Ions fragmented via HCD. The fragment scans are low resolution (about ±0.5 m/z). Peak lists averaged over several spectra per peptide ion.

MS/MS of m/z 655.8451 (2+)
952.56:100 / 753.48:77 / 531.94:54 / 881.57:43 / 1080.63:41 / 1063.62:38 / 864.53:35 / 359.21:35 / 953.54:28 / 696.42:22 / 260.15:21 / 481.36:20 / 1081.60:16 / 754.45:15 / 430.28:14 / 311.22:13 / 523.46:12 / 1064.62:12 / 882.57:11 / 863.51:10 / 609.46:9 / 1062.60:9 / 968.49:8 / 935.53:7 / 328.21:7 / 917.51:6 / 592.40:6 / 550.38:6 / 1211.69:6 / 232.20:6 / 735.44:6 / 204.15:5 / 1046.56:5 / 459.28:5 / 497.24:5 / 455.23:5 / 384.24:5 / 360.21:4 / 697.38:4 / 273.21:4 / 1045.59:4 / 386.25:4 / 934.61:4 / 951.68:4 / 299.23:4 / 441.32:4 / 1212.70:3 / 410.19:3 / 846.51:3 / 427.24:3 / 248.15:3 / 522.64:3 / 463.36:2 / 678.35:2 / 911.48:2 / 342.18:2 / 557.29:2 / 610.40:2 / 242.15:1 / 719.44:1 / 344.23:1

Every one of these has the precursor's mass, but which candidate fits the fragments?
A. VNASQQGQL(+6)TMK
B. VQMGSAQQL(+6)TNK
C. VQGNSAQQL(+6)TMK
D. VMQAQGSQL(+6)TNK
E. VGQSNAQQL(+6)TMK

Chosen: D (VMQAQGSQL(+6)TNK). Looking at matched b and y ions, we get 2 for A, 5 for B, 3 for C, 11 for D and 3 for E.

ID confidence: 0.99
Fragment assignments: 342.18 b3-17, 344.23 y3-18, 359.21 b3, 360.21 b3 isotope, 430.28 b4, 441.32 y8^2+, 463.36 y4-18, 481.36 y4, 531.94 y10-18^2+, 592.40 y5-17, 609.46 y5, 610.40 y5 isotope, 678.35 y6-18, 696.42 y6, 697.38 y6 isotope, 735.44 y7-18, 753.48 y7, 754.45 y7 isotope, 863.51 y8-18, 864.53 y8-17, 881.57 y8, 882.57 y8 isotope, 934.61 y9-18, 935.53 y9-17, 952.56 y9, 953.54 y9 isotope, 1062.60 y10-18, 1063.62 y10-17, 1064.62 y10-17 isotope, 1080.63 y10, 1081.60 y10 isotope, 1211.69 y11, 1212.70 y11 isotope